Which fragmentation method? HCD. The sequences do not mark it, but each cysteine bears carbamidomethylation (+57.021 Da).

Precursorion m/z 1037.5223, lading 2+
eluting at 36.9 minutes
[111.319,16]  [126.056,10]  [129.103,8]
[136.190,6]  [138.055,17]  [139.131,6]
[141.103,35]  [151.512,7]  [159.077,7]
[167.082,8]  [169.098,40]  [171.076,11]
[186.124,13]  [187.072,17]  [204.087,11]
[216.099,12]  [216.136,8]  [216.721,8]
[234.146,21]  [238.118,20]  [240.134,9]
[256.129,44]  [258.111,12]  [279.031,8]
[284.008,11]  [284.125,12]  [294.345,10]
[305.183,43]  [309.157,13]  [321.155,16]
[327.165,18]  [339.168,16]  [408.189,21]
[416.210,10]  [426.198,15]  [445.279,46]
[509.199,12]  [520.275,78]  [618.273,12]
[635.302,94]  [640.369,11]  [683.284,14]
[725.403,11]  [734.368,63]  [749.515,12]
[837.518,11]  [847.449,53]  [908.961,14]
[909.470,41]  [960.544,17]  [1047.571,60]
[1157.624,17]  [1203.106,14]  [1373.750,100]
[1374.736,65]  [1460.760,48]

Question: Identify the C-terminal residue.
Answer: Lysine [K].

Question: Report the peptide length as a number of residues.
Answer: 21 amino acid residues.

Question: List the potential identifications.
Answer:
1. GEAPASTSPTQSLLVDSQASK: 99%

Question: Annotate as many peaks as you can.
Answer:
mz,ion
129.103,y1-H2O
141.103,int AP-CO
159.077,a2
169.098,int AP
187.072,b2
216.099,int QS
216.136,y2-H2O
234.146,y2
238.118,int PAS-H2O
240.134,int APA
256.129,int PAS
258.111,b3
305.183,y3
309.157,int PTQ-H2O
327.165,int PTQ
408.189,b5-H2O
416.210,y4-NH3
426.198,b5
520.275,y5
618.273,y6-NH3
635.302,y6
640.369,int PTQSLL
734.368,y7
847.449,y8
908.961,y18++
960.544,y9
1047.571,y10
1157.624,y11-H2O
1373.750,y13
1460.760,y14

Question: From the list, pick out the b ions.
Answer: b2, b3 and b5.

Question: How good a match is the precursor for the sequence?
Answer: Taking 1037.5186 as the calculated m/z, the error equals +3.6 ppm.

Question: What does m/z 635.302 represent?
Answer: The signal at m/z 635.302 is annotated y6: the last 6 residues (DSQASK), charge 1+.

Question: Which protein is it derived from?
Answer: Tumor necrosis factor receptor superfamily member 8 (TNFRSF8, P28908), residues 342 to 362.